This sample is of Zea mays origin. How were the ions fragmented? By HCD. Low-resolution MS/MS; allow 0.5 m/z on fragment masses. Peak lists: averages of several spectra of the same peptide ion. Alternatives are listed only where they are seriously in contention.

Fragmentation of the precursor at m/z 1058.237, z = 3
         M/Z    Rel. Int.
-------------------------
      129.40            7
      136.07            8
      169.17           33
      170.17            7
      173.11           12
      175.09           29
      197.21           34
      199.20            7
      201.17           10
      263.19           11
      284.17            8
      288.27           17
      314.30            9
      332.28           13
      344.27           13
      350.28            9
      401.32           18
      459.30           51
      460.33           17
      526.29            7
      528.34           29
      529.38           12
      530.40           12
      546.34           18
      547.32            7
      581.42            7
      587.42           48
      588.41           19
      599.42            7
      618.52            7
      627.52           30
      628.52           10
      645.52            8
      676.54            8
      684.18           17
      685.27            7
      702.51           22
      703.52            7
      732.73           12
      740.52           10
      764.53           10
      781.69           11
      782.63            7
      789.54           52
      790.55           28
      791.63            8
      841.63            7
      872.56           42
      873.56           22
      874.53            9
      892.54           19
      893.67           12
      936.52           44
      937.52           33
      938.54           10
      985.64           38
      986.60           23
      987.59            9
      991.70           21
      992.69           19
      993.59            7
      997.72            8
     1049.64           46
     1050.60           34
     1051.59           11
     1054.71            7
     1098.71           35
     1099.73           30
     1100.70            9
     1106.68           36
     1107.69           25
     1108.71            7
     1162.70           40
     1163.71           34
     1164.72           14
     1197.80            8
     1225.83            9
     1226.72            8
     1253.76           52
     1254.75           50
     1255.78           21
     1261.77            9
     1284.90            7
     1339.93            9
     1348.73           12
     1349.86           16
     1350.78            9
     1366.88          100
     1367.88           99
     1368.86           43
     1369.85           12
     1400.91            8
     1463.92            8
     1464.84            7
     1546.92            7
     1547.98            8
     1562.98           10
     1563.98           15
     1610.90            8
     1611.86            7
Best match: TVLLVTHQVDFLPVFDSVLLM[Oxidation]SDGEIIR
Assignment confidence: confident
PTMs: oxidation on M21
Formula: C145H234N34O43S
Backbone bonds with an ion: 24 of 27
Stretches of unproven order: T1-V2, L4-V5, F15-D16
Fragment ions:
  173.11 a2
  175.09 y1
  201.17 b2
  288.27 y2
  314.30 b3
  401.32 y3
  526.29 b5
  530.40 y4
  587.42 y5
  588.41 y5 13C
  599.42 a6
  627.52 b6
  628.52 b6 13C
  684.18 b12++
  702.51 y6
  703.52 y6 13C
  732.73 b13++ or y13++
  764.53 b7
  789.54 y7
  790.55 y7 13C
  892.54 b8
  893.67 b8 13C
  936.52 y8
  937.52 y8 13C
  991.70 b9
  1049.64 y9
  1050.60 y9 13C
  1106.68 b10
  1107.69 b10 13C
  1162.70 y10
  1163.71 y10 13C
  1253.76 b11
  1254.75 b11 13C
  1261.77 y11
  1284.90 b23-H2O++
  1348.73 y12
  1349.86 b12-NH3
  1350.78 b12-NH3 13C
  1366.88 b12
  1367.88 b12 13C
  1463.92 b13
  1464.84 b13 13C
  1562.98 b14
  1610.90 y14
  1611.86 y14 13C